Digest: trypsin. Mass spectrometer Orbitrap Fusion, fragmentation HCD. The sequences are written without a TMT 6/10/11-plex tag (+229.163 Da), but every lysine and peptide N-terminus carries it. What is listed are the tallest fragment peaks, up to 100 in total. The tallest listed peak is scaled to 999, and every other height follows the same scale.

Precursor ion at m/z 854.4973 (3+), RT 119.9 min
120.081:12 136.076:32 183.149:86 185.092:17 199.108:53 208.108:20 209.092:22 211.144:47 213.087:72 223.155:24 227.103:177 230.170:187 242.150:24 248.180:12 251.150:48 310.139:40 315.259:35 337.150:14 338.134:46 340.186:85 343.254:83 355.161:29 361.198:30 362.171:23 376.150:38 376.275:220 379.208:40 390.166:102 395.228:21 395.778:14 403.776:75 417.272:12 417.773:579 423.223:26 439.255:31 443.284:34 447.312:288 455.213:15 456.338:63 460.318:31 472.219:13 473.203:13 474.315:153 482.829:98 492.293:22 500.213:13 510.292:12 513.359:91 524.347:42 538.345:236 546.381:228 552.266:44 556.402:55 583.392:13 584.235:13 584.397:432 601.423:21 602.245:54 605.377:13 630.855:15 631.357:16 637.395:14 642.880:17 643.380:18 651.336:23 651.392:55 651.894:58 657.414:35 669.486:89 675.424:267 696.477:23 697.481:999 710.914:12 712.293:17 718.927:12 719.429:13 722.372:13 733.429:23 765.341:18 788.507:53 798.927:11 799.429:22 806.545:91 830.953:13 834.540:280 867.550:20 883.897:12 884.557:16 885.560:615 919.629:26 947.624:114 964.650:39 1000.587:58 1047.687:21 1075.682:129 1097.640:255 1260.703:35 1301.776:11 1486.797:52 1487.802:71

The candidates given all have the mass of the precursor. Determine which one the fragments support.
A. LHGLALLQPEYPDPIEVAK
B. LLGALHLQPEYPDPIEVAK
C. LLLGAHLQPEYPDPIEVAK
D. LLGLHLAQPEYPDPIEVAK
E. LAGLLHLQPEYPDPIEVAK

LLGALHLQPEYPDPIEVAK, choice B. b and y ions with a match: 21 for A, 25 for B, 23 for C, 21 for D and 23 for E.

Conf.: secure, 99%
Fragment annotation: 136.076 [Y immonium]; 183.149 [int. PI-CO]; 185.092 [int. PD-CO]; 199.108 [int. PE-CO]; 209.092 [int. PE-H2O]; 211.144 [int. PI]; 213.087 [int. PD]; 223.155 [int. LH-CO]; 227.103 [int. PE]; 230.170 [whole tag]; 242.150 [int. LQ]; 251.150 [int. LH]; 310.139 [int. PDP]; 315.259 [a1]; 337.150 [int. QPE-H2O]; 340.186 [int. PIE]; 343.254 [b1]; 355.161 [int. QPE]; 376.150 [int. YPD]; 376.275 [y1]; 379.208 [int. HLQ]; 390.166 [int. PEY]; 417.773 [b6²⁺]; 423.223 [int. PDPI]; 439.255 [int. PIEV]; 443.284 [y6²⁺]; 447.312 [y2]; 455.213 [int. DPIE]; 456.338 [b2]; 473.203 [int. YPDP]; 474.315 [b7²⁺]; 492.293 [int. LHLQ]; 510.292 [int. PIEVA]; 513.359 [b3]; 538.345 [b8²⁺]; 546.381 [y3]; 552.266 [int. PDPIE]; 556.402 [a4]; 584.397 [b4]; 602.245 [int. PEYPD]; 630.855 [y9²⁺]; 631.357 [y9²⁺ iso1]; 642.880 [b10-NH3²⁺]; 643.380 [b10-NH3²⁺ iso1]; 651.336 [int. PDPIEV]; 651.392 [b10²⁺]; 651.894 [b10²⁺ iso1]; 657.414 [y4-H2O]; 669.486 [a5]; 675.424 [y4]; 697.481 [b5]; 788.507 [y5]; 798.927 [y12-H2O²⁺]; 806.545 [a6]; 834.540 [b6]; 867.550 [y6-H2O]; 885.560 [y6]; 919.629 [a7]; 947.624 [b7]; 1000.587 [y7]; 1047.687 [a8]; 1075.682 [b8]; 1097.640 [y8]; 1260.703 [y9]; 1301.776 [b10]; 1486.797 [y11]; 1487.802 [y11 iso1]